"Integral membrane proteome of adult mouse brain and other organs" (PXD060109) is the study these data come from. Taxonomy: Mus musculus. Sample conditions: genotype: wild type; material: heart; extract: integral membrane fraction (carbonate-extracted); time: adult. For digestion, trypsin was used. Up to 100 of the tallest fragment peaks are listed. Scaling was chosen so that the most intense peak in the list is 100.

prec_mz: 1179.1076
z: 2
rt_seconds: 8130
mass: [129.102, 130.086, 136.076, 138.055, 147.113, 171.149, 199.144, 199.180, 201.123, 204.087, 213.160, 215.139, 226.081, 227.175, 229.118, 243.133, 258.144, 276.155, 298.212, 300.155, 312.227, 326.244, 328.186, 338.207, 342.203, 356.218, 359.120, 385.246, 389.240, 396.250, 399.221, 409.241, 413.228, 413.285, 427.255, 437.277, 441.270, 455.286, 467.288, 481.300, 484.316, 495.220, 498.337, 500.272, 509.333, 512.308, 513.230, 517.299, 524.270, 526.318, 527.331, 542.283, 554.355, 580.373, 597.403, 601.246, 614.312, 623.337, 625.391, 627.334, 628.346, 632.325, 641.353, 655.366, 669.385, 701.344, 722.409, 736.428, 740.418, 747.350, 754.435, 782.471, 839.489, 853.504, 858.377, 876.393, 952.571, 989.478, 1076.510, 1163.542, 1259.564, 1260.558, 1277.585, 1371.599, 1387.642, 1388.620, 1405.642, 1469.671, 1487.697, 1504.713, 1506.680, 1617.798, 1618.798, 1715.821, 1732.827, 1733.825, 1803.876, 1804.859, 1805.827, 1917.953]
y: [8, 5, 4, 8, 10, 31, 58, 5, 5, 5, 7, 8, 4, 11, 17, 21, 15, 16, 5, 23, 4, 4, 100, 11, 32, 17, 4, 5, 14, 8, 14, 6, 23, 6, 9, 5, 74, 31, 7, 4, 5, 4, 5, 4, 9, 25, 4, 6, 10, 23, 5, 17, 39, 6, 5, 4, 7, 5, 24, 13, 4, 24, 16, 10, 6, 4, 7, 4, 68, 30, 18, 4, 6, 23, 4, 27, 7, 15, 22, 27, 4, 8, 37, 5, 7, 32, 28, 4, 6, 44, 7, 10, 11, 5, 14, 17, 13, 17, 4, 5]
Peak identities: y1-H2O (129.102), y1-NH3 (130.086), y1 (147.113), a2 (171.149), b2 (199.144), internal LL-CO (199.180), internal SL (201.123), internal IV (213.160), internal EL-CO (215.139), internal LL (227.175), internal VE (229.118), internal EL (243.133), y2-H2O (258.144), y2 (276.155), internal LLA (298.212), internal LAD (300.155), b3 (328.186), internal ELL-H2O (338.207), internal VEL (342.203), internal ELL (356.218), internal DS[Formyl]Q (359.120), y3 (389.240), internal ADIV (399.221), internal ELLA (427.255), b4 (441.270), internal VELL (455.286), y4-NH3 (500.272), y4 (517.299), b5 (554.355), y5-H2O (614.312), b6 (625.391), y5 (632.325), b7-H2O (722.409), b7 (740.418), y6 (747.350), b8 (853.504), y7-H2O (858.377), y7 (876.393), b9 (952.571), y8 (989.478), y9 (1076.510), y10 (1163.542), y11-H2O (1259.564), y11-NH3 (1260.558), y11 (1277.585), y12-H2O (1387.642), y12-NH3 (1388.620), y12 (1405.642), y13-NH3 (1487.697), y13 (1504.713), y14 (1617.798), y14 isotope (1618.798), y15 (1732.827), y15 isotope (1733.825)
Ranking:
- VVELLADIVQNSSLEDS[Formyl]QIEK: strong
Formula: C101H169N25O39; Theoretical neutral mass: 2356.2010 Da; Precursor error: -0.1 ppm; Share of listed intensity explained: 75%; Protein: Cytochrome b-c1 complex subunit 1, mitochondrial (Uqcrc1, Q9CZ13); Location: 143-163; Taxon: Mus musculus; Observed mass: 2356.201 Da; Order taken from the database: none